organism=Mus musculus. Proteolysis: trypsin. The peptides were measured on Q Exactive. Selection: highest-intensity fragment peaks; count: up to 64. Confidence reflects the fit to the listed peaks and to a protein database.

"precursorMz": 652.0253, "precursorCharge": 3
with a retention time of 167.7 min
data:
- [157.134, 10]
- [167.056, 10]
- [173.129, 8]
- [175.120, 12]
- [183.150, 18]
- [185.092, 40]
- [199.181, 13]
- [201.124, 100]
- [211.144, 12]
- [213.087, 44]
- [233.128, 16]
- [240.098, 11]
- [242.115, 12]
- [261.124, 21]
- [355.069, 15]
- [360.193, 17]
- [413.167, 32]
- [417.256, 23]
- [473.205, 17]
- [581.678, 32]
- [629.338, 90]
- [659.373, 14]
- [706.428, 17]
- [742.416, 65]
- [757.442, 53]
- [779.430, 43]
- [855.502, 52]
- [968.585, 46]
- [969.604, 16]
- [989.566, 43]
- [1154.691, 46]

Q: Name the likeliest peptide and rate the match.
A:
  DLPDPYVSVLLLPDKNR | near certain, 99%

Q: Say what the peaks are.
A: 201.124 a2, 629.338 y5, 742.416 y6, 757.442 y13++, 855.502 y7, 1154.691 y10, 968.585 y8, 213.087 internal PD, 185.092 internal PD-CO, 417.256 y3, 261.124 internal PY, 183.150 internal LP-CO, 473.205 internal PDPY, 360.193 internal PYV, 233.128 internal PY-CO, 659.373 internal PYVSVL, 175.120 y1, 211.144 internal LP